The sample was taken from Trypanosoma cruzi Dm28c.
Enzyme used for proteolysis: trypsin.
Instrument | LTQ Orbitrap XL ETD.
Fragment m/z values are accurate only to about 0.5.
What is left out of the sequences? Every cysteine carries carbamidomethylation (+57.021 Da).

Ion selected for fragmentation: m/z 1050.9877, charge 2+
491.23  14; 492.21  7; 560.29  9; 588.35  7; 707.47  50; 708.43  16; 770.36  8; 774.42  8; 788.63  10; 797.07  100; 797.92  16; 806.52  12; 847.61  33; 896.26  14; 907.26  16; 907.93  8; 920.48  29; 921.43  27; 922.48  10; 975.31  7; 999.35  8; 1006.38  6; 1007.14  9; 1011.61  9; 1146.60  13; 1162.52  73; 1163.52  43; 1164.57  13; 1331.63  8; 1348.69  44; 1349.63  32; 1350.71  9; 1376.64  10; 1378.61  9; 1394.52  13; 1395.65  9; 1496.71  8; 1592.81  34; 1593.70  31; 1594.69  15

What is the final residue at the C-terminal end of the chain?
Lysine, written K.

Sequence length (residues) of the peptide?
It contains 17 residues.

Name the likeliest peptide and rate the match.
EYDTPFWNQNVFNDALK, very strong

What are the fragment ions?
491.23 b4-18, 560.29 y5, 588.35 b5-18, 707.47 y6, 708.43 y6 iso1, 797.07 y13(2+), 806.52 y7, 847.61 y14(2+), 920.48 y8, 1162.52 y10, 1163.52 y10 iso1, 1331.63 y11-17, 1348.69 y11, 1349.63 y11 iso1, 1376.64 b11-18, 1394.52 b11, 1395.65 b11 iso1, 1592.81 y13, 1593.70 y13 iso1

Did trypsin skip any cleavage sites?
None.

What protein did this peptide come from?
Fatty acyl CoA synthetase 2 (TCDM_06206, V5BLJ2), residues 403 to 419.

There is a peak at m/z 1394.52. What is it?
Ion: b11. m/z: 1394.52. Corresponds to the first 11 residues (EYDTPFWNQNV), charge 1+.

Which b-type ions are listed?
b11.